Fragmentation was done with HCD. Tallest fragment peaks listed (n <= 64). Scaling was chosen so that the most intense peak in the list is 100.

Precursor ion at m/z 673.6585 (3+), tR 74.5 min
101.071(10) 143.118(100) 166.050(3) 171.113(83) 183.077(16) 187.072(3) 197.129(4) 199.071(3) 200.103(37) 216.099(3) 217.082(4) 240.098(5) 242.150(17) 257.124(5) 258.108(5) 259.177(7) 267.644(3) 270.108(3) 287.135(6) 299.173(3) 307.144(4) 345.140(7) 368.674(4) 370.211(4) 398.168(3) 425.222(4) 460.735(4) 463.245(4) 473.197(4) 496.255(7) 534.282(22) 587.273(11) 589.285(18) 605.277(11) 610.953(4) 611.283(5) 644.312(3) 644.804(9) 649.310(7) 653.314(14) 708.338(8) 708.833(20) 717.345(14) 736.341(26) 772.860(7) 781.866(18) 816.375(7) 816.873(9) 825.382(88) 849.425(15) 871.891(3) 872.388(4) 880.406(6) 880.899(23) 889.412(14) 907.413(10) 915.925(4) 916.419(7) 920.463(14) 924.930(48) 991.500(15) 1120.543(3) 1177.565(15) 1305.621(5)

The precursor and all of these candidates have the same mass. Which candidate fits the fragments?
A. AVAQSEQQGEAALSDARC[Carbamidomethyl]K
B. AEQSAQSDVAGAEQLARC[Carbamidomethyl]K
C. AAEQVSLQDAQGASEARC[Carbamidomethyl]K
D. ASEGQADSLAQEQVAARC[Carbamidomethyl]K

Option A, AVAQSEQQGEAALSDARC[Carbamidomethyl]K. Totals of matched b and y ions: 25 for A, 4 for B, 5 for C and 6 for D.

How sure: 99%
Marked peaks: 101.071 = imm Q, 143.118 = a2, 171.113 = b2, 187.072 = GE internal, 199.071 = SE-H2O internal, 200.103 = AQ internal, 216.099 = QS internal, 217.082 = SE internal, 240.098 = EQ-H2O internal, 242.150 = b3, 257.124 = QQ internal, 258.108 = EQ internal, 267.644 = y4^2+, 287.135 = AQS internal, 299.173 = VAQ internal, 307.144 = y2, 345.140 = QSE internal, 368.674 = y6^2+, 370.211 = b4, 460.735 = y8^2+, 463.245 = y3, 473.197 = QSEQ internal, 496.255 = y9^2+, 534.282 = y4, 589.285 = y11^2+, 644.312 = y12-H2O^2+, 644.804 = y12-NH3^2+, 649.310 = y5, 653.314 = y12^2+, 708.338 = y13-H2O^2+, 708.833 = y13-NH3^2+, 717.345 = y13^2+, 736.341 = y6, 772.860 = y14-H2O^2+, 781.866 = y14^2+, 816.375 = y15-H2O^2+, 816.873 = y15-NH3^2+, 825.382 = y15^2+, 849.425 = y7, 880.406 = y16-H2O^2+, 880.899 = y16-NH3^2+, 889.412 = y16^2+, 915.925 = y17-H2O^2+, 916.419 = y17-NH3^2+, 920.463 = y8, 924.930 = y17^2+, 991.500 = y9, 1120.543 = y10, 1177.565 = y11, 1305.621 = y12